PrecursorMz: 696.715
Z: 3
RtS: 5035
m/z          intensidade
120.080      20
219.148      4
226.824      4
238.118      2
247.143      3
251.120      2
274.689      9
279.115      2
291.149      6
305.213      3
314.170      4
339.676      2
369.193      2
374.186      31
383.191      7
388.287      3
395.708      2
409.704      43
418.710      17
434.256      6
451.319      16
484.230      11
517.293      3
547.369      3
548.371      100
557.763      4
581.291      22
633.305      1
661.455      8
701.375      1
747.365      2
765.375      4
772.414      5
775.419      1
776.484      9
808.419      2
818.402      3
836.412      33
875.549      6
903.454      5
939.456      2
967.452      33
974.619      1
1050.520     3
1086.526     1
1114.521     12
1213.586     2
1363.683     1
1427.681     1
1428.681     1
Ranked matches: {"(tmtpro)-EM(ox)PSAMFVVDLPK(tmtpro)": "confident, 99%"}
Share of listed intensity explained: 71%; Backbone bonds with an ion: 11 of 12; Protein: Small ribosomal subunit protein uS2 (rpsB, Q6MGY6); Organism: Bdellovibrio bacteriovorus; Stretches of unproven order: P3-S4
Annotated peaks: imm F = 120.080 | int FV-CO = 219.148 | int FV = 247.143 | int MF-CO = 251.120 | y2++ = 274.689 | int MF = 279.115 | cleaved tag = 305.213 | int VVD = 314.170 | b1+ = 434.256 | y1+ = 451.319 | b2-CH4SO+ = 517.293 | y2+ = 548.371 | b2+ = 581.291 | int PSAMFV = 633.305 | y3+ = 661.455 | b4-CH4SO+ = 701.375 | b4-H2O+ = 747.365 | b4+ = 765.375 | b5-CH4SO+ = 772.414 | y4+ = 776.484 | a5+ = 808.419 | b5-H2O+ = 818.402 | b5+ = 836.412 | y5+ = 875.549 | b6-CH4SO+ = 903.454 | a6+ = 939.456 | b6+ = 967.452 | y6+ = 974.619 | b7-CH4SO+ = 1050.520 | a7+ = 1086.526 | b7+ = 1114.521 | b8+ = 1213.586 | b10-CH4SO+ = 1363.683 | b10+ = 1427.681 | b10+ M+1 = 1428.681

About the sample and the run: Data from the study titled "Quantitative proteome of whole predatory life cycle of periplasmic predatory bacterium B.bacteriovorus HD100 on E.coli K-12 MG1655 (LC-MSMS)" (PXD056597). This one is from Bdellovibrio bacteriovorus HD100. The sample: strain: HD100 and K-12 MG1655; material: cell pellet; genotype: wild type; medium: Ca/HEPES buffer. Digest: trypsin. The mass spectrometer used for acquisition was Orbitrap Fusion Lumos.